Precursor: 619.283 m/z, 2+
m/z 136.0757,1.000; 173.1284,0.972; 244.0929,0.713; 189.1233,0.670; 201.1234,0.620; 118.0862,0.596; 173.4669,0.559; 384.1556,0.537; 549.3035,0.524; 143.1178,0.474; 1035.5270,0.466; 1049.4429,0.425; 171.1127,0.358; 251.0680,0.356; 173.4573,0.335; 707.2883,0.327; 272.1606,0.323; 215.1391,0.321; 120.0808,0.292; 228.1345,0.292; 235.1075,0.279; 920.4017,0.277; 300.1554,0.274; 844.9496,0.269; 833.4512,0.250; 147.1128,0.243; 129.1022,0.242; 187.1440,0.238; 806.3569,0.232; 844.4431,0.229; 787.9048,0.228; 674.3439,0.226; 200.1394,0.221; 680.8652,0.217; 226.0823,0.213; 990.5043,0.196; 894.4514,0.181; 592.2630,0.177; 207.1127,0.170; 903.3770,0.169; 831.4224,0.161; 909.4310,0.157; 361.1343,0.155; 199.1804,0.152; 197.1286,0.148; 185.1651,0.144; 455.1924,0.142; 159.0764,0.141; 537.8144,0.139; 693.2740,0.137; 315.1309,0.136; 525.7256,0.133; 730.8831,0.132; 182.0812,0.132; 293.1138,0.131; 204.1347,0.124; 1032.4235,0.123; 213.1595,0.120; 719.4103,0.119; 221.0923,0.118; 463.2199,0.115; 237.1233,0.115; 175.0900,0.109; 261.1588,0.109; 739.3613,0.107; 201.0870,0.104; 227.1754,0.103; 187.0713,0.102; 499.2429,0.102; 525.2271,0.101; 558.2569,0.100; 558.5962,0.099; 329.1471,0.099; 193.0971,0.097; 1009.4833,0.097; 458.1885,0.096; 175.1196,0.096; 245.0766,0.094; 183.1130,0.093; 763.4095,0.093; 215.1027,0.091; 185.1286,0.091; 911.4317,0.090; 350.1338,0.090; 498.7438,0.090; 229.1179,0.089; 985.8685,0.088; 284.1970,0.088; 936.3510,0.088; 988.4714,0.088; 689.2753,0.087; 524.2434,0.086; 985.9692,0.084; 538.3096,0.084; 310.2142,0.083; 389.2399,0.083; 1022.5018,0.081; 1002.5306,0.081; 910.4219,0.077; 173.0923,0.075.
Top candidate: IGEYEDVNEAV
How sure: 0.99
Chemical formula: C53H80N12O22; Share of listed intensity explained: 29%; Bonds covered: 9 of 10; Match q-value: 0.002; Observed mass: 1236.551 Da; Cleavage: one end was not made by the enzyme
Fragment assignments: 118.0862 (y1), 136.0757 (immonium Y), 143.1178 (a2), 171.1127 (b2), 189.1233 (y2), 272.1606 (a3), 300.1554 (b3), 315.1309 (internal NEA), 329.1471 (internal DVN), 350.1338 (internal GEY), 458.1885 (internal EDVN), 463.2199 (b4), 592.2630 (b5), 689.2753 (b6-H2O), 707.2883 (b6), 806.3569 (b7), 903.3770 (b8-NH3), 920.4017 (b8), 1032.4235 (b9-NH3), 1049.4429 (b9)

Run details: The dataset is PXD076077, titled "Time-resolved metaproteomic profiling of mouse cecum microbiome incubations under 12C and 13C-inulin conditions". Digestion of the proteins employed trypsin. Spectra were recorded on Orbitrap Fusion using HCD fragmentation.